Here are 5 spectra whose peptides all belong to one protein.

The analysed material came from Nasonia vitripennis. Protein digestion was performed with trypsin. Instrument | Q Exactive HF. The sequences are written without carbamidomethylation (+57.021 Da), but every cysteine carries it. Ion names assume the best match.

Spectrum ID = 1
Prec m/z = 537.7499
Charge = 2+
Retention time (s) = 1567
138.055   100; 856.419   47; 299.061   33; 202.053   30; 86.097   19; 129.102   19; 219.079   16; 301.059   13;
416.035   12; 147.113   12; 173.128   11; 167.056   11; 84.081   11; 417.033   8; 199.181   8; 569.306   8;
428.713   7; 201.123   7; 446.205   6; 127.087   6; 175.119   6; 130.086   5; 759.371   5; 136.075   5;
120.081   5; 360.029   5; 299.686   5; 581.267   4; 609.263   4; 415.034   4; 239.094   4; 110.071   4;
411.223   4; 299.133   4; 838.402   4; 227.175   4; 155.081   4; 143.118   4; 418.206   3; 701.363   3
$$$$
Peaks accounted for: y1 at 147.113, y3 at 411.223, y6 at 759.371, y7 at 856.419, y7^2 at 428.713, b2 at 219.079, y1-18 at 129.102, y1-17 at 130.086, y7-18 at 838.402, b2-64 at 155.081, int. PSN at 299.133, int. PSNF at 446.205, int. PSNFY at 609.263, Imm-K-17 at 84.081, Imm-F at 120.081, Imm-Y at 136.075
Leading candidate: AM(ox)PSNFYTK [confident, 99%]

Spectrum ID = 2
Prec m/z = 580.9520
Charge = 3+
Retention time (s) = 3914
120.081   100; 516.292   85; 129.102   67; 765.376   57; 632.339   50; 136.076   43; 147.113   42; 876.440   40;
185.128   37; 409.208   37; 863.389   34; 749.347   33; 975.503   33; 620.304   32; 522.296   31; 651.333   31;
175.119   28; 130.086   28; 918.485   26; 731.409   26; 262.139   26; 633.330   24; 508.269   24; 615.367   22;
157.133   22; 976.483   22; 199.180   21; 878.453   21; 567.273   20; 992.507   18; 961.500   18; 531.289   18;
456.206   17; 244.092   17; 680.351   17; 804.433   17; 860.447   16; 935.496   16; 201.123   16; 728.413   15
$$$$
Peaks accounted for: y1 at 147.113, y2 at 262.139, y3 at 409.208, y4 at 522.296, y5 at 651.333, y6 at 765.376, y7 at 878.453, y8 at 992.507, b5 at 620.304, b6 at 749.347, b7 at 863.389, b8 at 976.483, y1-18 at 129.102, y1-17 at 130.086, y5-18 at 633.330, y7-18 at 860.447, b4-17 at 456.206, int. EN at 244.092, Imm-F at 120.081
Leading candidate: KTENFENLNELFDK [confident, 99%]

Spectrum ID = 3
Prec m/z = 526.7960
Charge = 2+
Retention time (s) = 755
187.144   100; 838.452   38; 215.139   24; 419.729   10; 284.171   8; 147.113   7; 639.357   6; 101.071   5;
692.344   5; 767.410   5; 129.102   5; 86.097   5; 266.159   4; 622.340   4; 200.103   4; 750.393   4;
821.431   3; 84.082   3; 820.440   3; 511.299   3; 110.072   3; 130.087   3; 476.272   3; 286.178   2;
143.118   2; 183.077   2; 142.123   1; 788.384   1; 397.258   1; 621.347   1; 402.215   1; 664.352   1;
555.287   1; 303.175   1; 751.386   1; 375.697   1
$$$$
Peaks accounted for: y1 at 147.113, y2 at 284.171, y3 at 397.258, y4 at 511.299, y5 at 639.357, y6 at 767.410, y7 at 838.452, y7^2 at 419.729, y8^2 at 476.272, b2 at 215.139, b3 at 286.178, y1-18 at 129.102, y1-17 at 130.087, y2-18 at 266.159, y6-17 at 750.393, y6-17^2 at 375.697, y7-17 at 821.431, a2 at 187.144, int. AQ at 200.103, Imm-K-17 at 84.082, Imm-L/I at 86.097, Imm-Q at 101.071, Imm-H at 110.072
Leading candidate: TIAQQNLHK [confident, 99%]

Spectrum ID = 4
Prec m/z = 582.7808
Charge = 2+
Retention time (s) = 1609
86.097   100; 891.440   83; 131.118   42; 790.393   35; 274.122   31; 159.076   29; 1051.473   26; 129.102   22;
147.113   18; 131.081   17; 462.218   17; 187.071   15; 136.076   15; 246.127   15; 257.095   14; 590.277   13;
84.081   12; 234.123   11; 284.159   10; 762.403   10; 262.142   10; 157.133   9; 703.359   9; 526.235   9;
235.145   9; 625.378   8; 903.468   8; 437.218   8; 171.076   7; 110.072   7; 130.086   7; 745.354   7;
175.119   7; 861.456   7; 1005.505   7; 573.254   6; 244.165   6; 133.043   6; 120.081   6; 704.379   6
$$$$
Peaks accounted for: y1 at 147.113, y2 at 262.142, y4 at 462.218, y5 at 590.277, y6 at 703.359, y7 at 790.393, y8 at 891.440, y9 at 1051.473, y9^2 at 526.235, b2 at 274.122, y1-18 at 129.102, y1-17 at 130.086, y5-17 at 573.254, y8-18^2 at 437.218, a2 at 246.127, Imm-K-17 at 84.081, Imm-L/I at 86.097, Imm-C(cam) at 133.043
Leading candidate: ICTSLQAEDK [confident, 99%]

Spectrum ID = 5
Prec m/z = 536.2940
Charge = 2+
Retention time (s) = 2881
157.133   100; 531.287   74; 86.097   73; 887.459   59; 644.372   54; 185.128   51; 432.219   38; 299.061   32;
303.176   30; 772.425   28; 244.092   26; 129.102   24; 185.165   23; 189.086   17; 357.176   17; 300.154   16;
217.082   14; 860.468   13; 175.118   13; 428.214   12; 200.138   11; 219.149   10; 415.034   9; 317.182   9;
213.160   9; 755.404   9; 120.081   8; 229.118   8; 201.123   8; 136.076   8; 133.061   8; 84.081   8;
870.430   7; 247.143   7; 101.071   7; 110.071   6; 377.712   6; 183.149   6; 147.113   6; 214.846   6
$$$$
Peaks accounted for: y1 at 175.118, y3 at 303.176, y4 at 432.219, y5 at 531.287, y6 at 644.372, y7 at 772.425, y8 at 887.459, b2 at 185.128, b3 at 300.154, b4 at 428.214, y7-17 at 755.404, y7-18^2 at 377.712, y8-17 at 870.430, a2 at 157.133, int. LV-28 at 185.165, int. LD-28 at 201.123, int. LV at 213.160, int. LD at 229.118, int. DQ at 244.092, int. LDQ at 357.176, Imm-L/I at 86.097, Imm-Q at 101.071
Leading candidate: ALDQLVEGAR [confident, 99%]

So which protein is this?
HEAT repeat-containing protein 2 (100124160, A0A7M7LV92).

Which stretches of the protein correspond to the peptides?
ICTSLQAEDK (12-21), AMPSNFYTK (169-177), TIAQQNLHK (326-334), KTENFENLNELFDK (522-535), ALDQLVEGAR (834-843).

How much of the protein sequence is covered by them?
They cover 6% of the protein, 52 of its 854 residues.